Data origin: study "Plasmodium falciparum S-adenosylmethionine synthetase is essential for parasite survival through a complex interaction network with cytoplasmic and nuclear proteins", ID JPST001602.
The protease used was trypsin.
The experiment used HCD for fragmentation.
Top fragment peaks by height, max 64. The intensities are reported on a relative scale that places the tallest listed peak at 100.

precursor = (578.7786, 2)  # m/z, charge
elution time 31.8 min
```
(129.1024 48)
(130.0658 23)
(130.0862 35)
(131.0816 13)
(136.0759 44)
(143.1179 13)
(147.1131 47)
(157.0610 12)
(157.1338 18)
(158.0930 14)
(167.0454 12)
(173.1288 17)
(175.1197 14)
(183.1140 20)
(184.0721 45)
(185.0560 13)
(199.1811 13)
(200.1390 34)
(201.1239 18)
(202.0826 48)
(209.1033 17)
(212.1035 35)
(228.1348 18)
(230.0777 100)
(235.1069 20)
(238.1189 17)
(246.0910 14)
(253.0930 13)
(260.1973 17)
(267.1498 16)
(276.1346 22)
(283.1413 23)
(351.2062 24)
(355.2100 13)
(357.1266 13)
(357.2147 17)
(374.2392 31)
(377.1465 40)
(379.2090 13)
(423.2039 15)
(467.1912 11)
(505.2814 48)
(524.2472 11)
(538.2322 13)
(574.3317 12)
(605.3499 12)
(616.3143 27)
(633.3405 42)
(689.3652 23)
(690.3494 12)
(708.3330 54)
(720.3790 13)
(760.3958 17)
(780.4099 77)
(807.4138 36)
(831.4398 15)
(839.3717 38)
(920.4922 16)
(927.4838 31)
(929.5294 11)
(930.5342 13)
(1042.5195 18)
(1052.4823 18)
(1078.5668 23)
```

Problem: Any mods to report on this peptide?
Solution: No modification to report.

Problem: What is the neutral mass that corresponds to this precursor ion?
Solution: Result 1155.543 Da; calc: (m/z − 1.00728) × 2.

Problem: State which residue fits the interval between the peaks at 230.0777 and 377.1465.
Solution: The gap comes to 147.0688. The residue that fits is phenylalanine (F), residue mass 147.0684.

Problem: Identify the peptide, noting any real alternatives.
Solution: NDFFQMNIK, probability 0.99

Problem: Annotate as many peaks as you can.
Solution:
mz,ion
147.1131,y1
260.1973,y2
374.2392,y3
505.2814,y4
633.3405,y5
780.4099,y6
927.4838,y7
230.0777,b2
377.1465,b3
129.1024,y1-H2O
130.0862,y1-NH3
357.2147,y3-NH3
616.3143,y5-NH3
202.0826,a2
423.2039,FFQ internal
538.2322,DFFQ internal

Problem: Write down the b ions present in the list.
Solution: b2 and b3.

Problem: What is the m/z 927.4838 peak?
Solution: The peak at m/z 927.4838 is the ion y7, which here means the last 7 residues (FFQMNIK), charge 1+.

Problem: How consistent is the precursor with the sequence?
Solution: The m/z should be 578.7764 in theory, so the error is +3.8 ppm.